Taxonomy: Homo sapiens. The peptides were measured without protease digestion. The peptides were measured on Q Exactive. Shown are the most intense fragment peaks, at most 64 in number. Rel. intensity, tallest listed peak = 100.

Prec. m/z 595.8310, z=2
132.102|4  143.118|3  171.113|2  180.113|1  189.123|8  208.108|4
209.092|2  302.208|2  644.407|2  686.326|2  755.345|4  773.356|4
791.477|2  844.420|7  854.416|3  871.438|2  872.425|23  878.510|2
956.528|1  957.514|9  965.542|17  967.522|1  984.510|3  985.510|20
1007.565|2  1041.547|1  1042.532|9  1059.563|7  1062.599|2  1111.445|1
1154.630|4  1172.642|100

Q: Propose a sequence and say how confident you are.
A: QPSSFRSVIGL, confident

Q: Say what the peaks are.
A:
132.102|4 [y1]  143.118|3 [none]  171.113|2 [y2-H2O]  180.113|1 [none]  189.123|8 [y2]  208.108|4 [b2-H2O]
209.092|2 [b2-NH3]  302.208|2 [y3]  644.407|2 [y6]  686.326|2 [b6-NH3]  755.345|4 [none]  773.356|4 [b7-NH3]
791.477|2 [y7]  844.420|7 [none]  854.416|3 [none]  871.438|2 [b8-H2O]  872.425|23 [b8-NH3]  878.510|2 [y8]
956.528|1 [none]  957.514|9 [none]  965.542|17 [y9]  967.522|1 [none]  984.510|3 [none]  985.510|20 [b9-NH3]
1007.565|2 [none]  1041.547|1 [b10-H2O]  1042.532|9 [b10-NH3]  1059.563|7 [b10]  1062.599|2 [y10]  1111.445|1 [none]
1154.630|4 [none]  1172.642|100 [none]

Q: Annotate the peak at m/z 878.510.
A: That peak, m/z 878.510, is y8: the last 8 residues (SFRSVIGL), charge 1+.

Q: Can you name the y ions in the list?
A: y1, y2, y3, y6, y7, y8, y9 and y10.

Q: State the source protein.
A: ATPase family gene 2 protein homolog B (AFG2B, Q9BVQ7), residues 445 to 455.

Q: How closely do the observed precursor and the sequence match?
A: Calculated m/z: 595.8300; error: +1.6 ppm.